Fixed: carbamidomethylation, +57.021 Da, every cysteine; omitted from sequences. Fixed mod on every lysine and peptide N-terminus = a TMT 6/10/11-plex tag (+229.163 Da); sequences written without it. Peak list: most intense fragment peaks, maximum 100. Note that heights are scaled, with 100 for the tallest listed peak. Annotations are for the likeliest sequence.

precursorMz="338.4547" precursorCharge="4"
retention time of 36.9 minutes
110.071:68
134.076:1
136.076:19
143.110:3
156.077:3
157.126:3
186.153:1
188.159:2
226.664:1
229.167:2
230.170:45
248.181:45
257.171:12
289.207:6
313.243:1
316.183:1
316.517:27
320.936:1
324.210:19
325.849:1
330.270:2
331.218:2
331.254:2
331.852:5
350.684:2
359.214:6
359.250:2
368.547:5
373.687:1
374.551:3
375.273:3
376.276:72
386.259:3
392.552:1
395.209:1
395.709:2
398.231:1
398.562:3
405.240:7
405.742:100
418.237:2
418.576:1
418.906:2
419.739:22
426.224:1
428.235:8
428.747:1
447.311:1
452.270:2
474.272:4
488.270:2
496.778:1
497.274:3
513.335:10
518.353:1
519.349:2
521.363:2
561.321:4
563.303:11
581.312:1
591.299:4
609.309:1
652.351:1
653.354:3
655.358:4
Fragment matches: 376.276 [y1]; 257.171 [y2^2+]; 513.335 [b3]; 419.739 [b6^2+]; 488.270 [b7^2+]; 325.849 [b7^3+]; 359.250 [y1-17]; 289.207 [a1]; 386.259 [a2]; 110.071 [imm(H)]; 230.170 [whole tag]
Peptide call: SPVHSTHK
How sure: 40%

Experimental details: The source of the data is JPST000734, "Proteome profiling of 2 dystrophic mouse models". The sample originates from Mus musculus. The sample: strain: C57BL/6 background; material: tibialis anterior muscle; health: mixed: healthy and Duchenne muscular dystrophy models; time: 16 weeks of age; multiplexed genotypes: wild type, mdx, mdx52 (3 mice each). Digestion of the proteins employed trypsin. Instrument and fragmentation method: Q Exactive, HCD.